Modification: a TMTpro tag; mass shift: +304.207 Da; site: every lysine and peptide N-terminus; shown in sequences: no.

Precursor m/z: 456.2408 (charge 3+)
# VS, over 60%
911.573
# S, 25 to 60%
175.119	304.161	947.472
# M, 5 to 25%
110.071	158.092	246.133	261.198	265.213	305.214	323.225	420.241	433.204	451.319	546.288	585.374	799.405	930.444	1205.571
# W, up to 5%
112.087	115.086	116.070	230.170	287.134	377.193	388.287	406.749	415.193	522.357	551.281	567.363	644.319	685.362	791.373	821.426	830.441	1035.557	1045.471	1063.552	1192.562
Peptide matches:
- DMNRLEER (99%)
Elemental formula: C49[13C]7H96N16[15N]2O19S; Precursor mass error: +0.8 ppm; Share of listed intensity explained: 45%; Cleavages seen: 6 of 7; Measured neutral mass: 1365.701 Da
Assigned peaks: 175.119 is y1 | 947.472 is y7 | 304.161 is y2 | 420.241 is b1 | 546.288 is y4 | 305.214 is whole tag | 433.204 is y3 | 799.405 is y6-NH3 | 158.092 is y1-NH3 | 930.444 is y7-NH3 | 551.281 is b2 | 1035.557 is a6 | 287.134 is y2-NH3 | 1063.552 is b6 | 685.362 is y5-NH3 | 112.087 is R-NH3 immonium | 821.426 is b4 | 415.193 is y3-H2O

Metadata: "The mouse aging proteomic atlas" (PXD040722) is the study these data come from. In terms of species, the sample is from Mus musculus. The sample: strain: C57BL/6J; genotype: wild type; mixed in run: ages 6, 15, 24 and 30 months. The proteins underwent trypsin digestion. The experiment used Orbitrap Fusion Lumos as its mass spectrometer.